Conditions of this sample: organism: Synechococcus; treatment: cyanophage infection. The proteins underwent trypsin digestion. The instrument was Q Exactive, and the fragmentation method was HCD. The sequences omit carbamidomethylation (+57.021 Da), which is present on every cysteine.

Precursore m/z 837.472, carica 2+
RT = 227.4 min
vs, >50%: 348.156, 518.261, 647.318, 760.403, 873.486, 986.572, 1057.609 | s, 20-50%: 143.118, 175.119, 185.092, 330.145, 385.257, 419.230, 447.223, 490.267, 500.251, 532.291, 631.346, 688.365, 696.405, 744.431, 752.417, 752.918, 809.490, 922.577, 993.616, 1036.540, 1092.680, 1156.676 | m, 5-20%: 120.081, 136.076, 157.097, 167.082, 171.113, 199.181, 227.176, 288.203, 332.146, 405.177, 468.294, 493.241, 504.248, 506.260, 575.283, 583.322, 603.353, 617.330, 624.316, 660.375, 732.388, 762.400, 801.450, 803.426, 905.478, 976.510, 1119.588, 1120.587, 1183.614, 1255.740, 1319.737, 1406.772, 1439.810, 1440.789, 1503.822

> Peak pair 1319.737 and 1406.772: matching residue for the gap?
Difference 87.035, in line with serine (S) (residue mass 87.032).

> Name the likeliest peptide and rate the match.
{"GIPSYVAILLDM(+15.99)PLR": "99%"}

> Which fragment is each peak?
immonium Y at 136.08, a2+ at 143.12, int PS-CO at 157.10, int PS-H2O at 167.08, b2+ at 171.11, y1+ at 175.12, int PS at 185.09, int IL-CO at 199.18, int IL at 227.18, y2+ at 288.20, int PSY-H2O at 330.15, int PSY at 348.16, y3+ at 385.26, int PSYV at 447.22, y4-CH4SO+ at 468.29, a5+ at 490.27, b5-H2O+ at 500.25, b5+ at 518.26, y4+ at 532.29, y5-CH4SO+ at 583.32, b6+ at 617.33, int PSYVAI at 631.35, y5+ at 647.32, y11++ at 660.38, b7+ at 688.37, y6-CH4SO+ at 696.41, y13++ at 752.42, y13++ 13C at 752.92, y6+ at 760.40, b8+ at 801.45, y7-CH4SO+ at 809.49, y7+ at 873.49, y8-CH4SO+ at 922.58, y8+ at 986.57, y9-CH4SO+ at 993.62, y9+ at 1057.61, y10-CH4SO+ at 1092.68, y10+ at 1156.68, y11-CH4SO+ at 1255.74, y11+ at 1319.74, y12+ at 1406.77, y13+ at 1503.82